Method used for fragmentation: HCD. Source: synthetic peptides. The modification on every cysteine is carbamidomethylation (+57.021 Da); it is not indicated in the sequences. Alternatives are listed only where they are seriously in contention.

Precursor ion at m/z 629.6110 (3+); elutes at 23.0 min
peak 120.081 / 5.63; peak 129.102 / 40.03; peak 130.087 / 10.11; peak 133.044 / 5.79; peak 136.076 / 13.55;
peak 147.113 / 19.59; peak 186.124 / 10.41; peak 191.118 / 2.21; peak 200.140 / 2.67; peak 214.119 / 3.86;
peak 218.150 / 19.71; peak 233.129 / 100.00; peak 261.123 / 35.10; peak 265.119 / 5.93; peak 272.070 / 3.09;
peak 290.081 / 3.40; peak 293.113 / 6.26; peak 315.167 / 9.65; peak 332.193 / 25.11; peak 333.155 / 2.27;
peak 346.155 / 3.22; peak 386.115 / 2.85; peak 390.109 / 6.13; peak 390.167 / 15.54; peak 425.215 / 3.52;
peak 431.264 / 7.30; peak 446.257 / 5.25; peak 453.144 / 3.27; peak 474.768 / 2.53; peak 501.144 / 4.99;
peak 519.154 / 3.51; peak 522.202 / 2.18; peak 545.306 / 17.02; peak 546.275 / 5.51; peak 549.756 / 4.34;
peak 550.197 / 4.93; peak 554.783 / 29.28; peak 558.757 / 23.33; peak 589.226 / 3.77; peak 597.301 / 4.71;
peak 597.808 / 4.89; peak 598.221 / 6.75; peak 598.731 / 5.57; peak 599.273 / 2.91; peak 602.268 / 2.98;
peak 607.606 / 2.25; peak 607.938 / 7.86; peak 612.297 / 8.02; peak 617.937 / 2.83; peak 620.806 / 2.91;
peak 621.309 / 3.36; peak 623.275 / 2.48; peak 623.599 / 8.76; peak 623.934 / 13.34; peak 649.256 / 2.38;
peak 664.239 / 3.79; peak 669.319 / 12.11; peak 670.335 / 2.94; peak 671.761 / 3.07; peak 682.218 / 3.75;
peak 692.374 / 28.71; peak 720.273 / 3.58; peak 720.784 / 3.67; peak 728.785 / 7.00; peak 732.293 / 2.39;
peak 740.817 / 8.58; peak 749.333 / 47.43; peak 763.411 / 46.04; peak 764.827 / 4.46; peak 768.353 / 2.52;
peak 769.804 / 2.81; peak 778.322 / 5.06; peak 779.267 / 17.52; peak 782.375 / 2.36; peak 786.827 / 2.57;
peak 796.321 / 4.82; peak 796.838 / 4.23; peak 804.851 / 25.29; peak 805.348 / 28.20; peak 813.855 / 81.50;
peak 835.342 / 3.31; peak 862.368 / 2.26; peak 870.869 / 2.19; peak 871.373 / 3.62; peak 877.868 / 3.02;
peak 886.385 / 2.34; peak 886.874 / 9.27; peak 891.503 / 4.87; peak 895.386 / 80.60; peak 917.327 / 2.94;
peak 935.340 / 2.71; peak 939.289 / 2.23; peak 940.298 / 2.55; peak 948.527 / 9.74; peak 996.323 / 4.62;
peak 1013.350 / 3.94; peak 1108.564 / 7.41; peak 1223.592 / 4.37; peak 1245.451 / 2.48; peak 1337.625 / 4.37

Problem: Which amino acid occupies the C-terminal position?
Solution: Residue: lysine (K).

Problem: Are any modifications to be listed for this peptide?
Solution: No reportable modification.

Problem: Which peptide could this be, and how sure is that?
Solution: PYECNDCGKAFNVNAK, probability 0.99

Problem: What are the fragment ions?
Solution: {"120.081": "Imm-F", "129.102": "y1-H2O", "130.087": "y1-NH3", "133.044": "Imm-C(cam)", "136.076": "Imm-Y", "147.113": "y1", "186.124": "int(GK)", "200.140": "y2-H2O", "214.119": "int(NV)", "218.150": "y2", "233.129": "a2", "261.123": "b2", "265.119": "int(YE-CO)", "272.070": "int(EC-H2O)", "290.081": "int(EC)", "293.113": "int(YE)", "315.167": "y3-NH3", "332.193": "y3", "333.155": "int(AFN)", "346.155": "int(CGK)", "390.109": "int(CND)", "390.167": "b3", "431.264": "y4", "446.257": "y8^2+", "453.144": "int(YEC)", "474.768": "y9^2+", "519.154": "int(ECND)", "522.202": "a4", "545.306": "y5", "546.275": "y10-NH3^2+", "550.197": "b4", "554.783": "y10^2+", "589.226": "b10-H2O^2+", "612.297": "y11^2+", "623.934": "prec-NH3^3+", "664.239": "b5", "669.319": "y12^2+", "671.761": "b11^2+", "692.374": "y6", "720.273": "b12-NH3^2+", "728.785": "b12^2+", "740.817": "y13-NH3^2+", "749.333": "y13^2+", "763.411": "y7", "769.804": "b13-NH3^2+", "778.322": "b13^2+", "779.267": "b6", "804.851": "y14-H2O^2+", "805.348": "y14-NH3^2+", "813.855": "y14^2+", "835.342": "b14^2+", "870.869": "b15^2+", "871.373": "b15^2+ iso1", "886.385": "y15-H2O^2+", "886.874": "y15-NH3^2+", "891.503": "y8", "895.386": "y15^2+", "939.289": "b7", "940.298": "b7 iso1", "948.527": "y9", "996.323": "b8", "1108.564": "y10", "1223.592": "y11", "1337.625": "y12"}